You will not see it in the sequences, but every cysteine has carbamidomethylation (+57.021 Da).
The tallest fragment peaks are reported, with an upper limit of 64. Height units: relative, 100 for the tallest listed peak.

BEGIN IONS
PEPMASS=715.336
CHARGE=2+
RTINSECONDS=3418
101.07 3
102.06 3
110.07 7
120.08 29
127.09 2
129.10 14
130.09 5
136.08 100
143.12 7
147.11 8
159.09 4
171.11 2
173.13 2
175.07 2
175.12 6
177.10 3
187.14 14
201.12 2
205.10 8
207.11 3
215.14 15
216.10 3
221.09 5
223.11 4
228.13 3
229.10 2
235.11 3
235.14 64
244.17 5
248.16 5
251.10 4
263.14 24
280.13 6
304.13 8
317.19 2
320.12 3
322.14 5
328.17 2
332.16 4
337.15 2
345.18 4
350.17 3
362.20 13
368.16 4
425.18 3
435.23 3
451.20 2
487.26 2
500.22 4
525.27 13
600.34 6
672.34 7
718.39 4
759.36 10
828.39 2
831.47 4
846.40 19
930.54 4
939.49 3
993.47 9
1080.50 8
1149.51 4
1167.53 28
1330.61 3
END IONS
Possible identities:
- VYSSFSSFYNTK - secure
Calculated mass: 1428.6561 Da; Bond coverage: 10 of 11; Species: Homo sapiens; Residues whose order the peaks leave open: V1-Y2
Ions assigned:
147.11  y(1)
248.16  y(2)
362.20  y(3)
525.27  y(4)
672.34  y(5)
759.36  y(6)
846.40  y(7)
993.47  y(8)
1080.50  y(9)
1167.53  y(10)
263.14  b(2)
350.17  b(3)
129.10  y(1)-18
130.09  y(1)-17
345.18  y(3)-17
828.39  y(7)-18
1149.51  y(10)-18
332.16  b(3)-18
235.14  a(2)
175.07  int SS
207.11  int SF-28
216.10  int NT
223.11  int YS-28
235.11  int SF
251.10  int YS
304.13  int SSF-18
322.14  int SSF
425.18  int FYN
120.08  immonium F
136.08  immonium Y

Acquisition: Origin (species): Homo sapiens. Peptides were fragmented with HCD.